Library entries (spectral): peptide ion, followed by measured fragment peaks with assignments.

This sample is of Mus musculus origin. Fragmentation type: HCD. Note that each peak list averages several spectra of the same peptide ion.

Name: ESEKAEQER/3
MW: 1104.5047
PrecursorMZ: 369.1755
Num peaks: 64
84.045 100 immonium E-H2O
84.053 3
84.081 45 immonium K-NH3
101.071 11 immonium Q
102.055 61 a1+
112.087 6 immonium R-NH3
115.087 3
116.071 5
126.055 31
129.065 5
129.102 84
130.050 7
153.066 3
154.049 7
155.118 4
158.092 9 y1-NH3+
171.076 24
173.092 3 internal AE-CO
175.119 35 y1+
181.061 2
189.087 8 a2+
195.076 3
195.113 4
199.071 10 b2-H2O+
201.087 2 internal AE
212.103 3
217.082 3 b2+
222.124 4
240.098 4
240.134 26
241.082 3
254.610 3
269.124 3
286.150 7 y2-H2O+
295.156 3
304.161 21 y2+
311.171 4 internal EKA-H2O
327.077 6
329.182 3 internal EKA
342.224 4
363.183 3
372.188 8 y6-NH3++
380.700 7 y6++
397.182 5
414.210 2 y3-H2O+
415.193 26 y3-NH3+
427.705 7
432.218 24 y3+
436.216 5 y7-H2O++
456.208 4 b4-H2O+
488.735 3 y8++
499.250 2
509.238 10
526.225 11
527.244 13 b5-H2O+
543.250 9 y4-H2O+
544.243 5
561.262 11 y4+
596.277 6
597.264 6
614.291 3 y5-H2O+
615.276 9 y5-NH3+
632.299 27 y5+
760.390 3 y6+
Estimated confidence: 0.99

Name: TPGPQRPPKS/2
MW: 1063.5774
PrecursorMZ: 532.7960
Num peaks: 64
74.061 9 a1+
75.076 3
84.045 10 immonium Q-NH3
84.082 5 immonium K-NH3
86.097 28
101.072 6 immonium Q
102.056 6
110.072 6
120.081 3
127.087 31 internal PG-CO
129.066 5
129.103 5
131.118 3
147.113 4
153.103 6
155.082 39 internal PG
167.104 3
171.113 56 a2+
175.120 4
181.098 5 b2-H2O+
185.128 27
187.072 3
194.093 5
199.108 32 b2+
199.181 5
212.104 11
226.119 5 internal PQ
238.119 15 b3-H2O+
240.098 5
255.146 10
256.129 12 b3+
283.141 8 internal GPQ
298.212 3
309.156 4
316.168 3
323.136 3
354.179 3
369.250 6
380.195 3
404.730 6
405.230 100 y7++
416.222 6 b8++
424.735 3 y8-H2O++
433.741 33 y8++
456.282 22
467.243 3
473.263 3 y9-H2O++
481.767 5
482.268 76 y9++
493.260 10
501.774 3
523.787 10 p-H2O++
546.260 3
567.316 3 y5-NH3+
584.341 27 y5+
655.378 15
711.400 3
712.400 41 y6+
806.337 2
809.453 37 y7+
848.458 4 y8-H2O+
865.473 4
866.475 69 y8+
963.531 4 y9+
Estimated confidence: 0.99

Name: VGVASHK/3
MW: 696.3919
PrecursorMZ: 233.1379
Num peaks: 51
55.055 5
57.070 1
60.045 1 immonium S
64.050 2
70.065 2
71.086 1
72.081 100 immonium V
72.098 1
75.076 4
84.081 5 immonium K-NH3
86.096 4
89.060 2
100.112 4
104.070 1
110.071 16 immonium H
120.080 4
129.101 64 a2+
130.085 2 y1-NH3+
138.065 1
147.112 3 y1+
155.069 1
156.076 3
157.096 8 b2+
172.023 1
172.095 2
173.079 3
175.044 3
185.126 3
188.990 2
190.988 2
193.065 1
201.141 1
205.004 1
206.033 3
217.105 10
223.650 1
225.096 5 internal SH
243.107 1
244.164 1
248.112 1
260.112 3
266.159 5 y2-H2O+
278.122 4 internal ASH-H2O
284.169 7 y2+
296.133 5 internal ASH
298.208 2
314.143 3
320.233 1
371.201 4 y3+
424.227 4 y4-H2O+
442.238 11 y4+
Estimated confidence: 0.99

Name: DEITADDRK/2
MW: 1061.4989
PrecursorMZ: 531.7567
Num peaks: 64
74.061 4 immonium T
84.045 12 immonium E-H2O
84.081 16 immonium K-NH3
86.097 100 immonium L/I
88.039 6 a1+
101.071 4
102.055 9 immonium E
110.071 22
112.087 3 immonium R-NH3
129.066 3
129.102 27 y1-H2O+
130.086 6 y1-NH3+
136.075 10
147.112 13 y1+
157.097 6
158.092 4
173.091 6 internal TA
173.128 4
175.118 15
181.060 14
185.091 4
187.143 7 internal IT-CO
197.127 4 internal IT-H2O
199.071 11
201.087 14
201.123 4
204.134 9
210.025 3
215.138 18 internal IT
217.081 57 a2+
243.133 5 internal EI
245.076 86 b2+
248.160 5
254.113 10
260.196 12
272.124 7
272.160 4
287.137 3
290.145 12
303.213 17 y2+
332.193 8
339.203 3
347.228 6
353.180 3 y6++
357.212 3
358.161 6 b3+
367.197 3
385.207 3
401.213 3 y3-NH3+
418.240 29 y3+
433.239 5
444.280 3
459.204 3 b4+
468.254 3
476.207 5
513.304 5
514.305 5
559.245 4
577.255 19
604.303 23 y5+
687.342 5 y6-H2O+
690.341 5
705.351 68 y6+
818.435 16 y7+
Estimated confidence: 0.99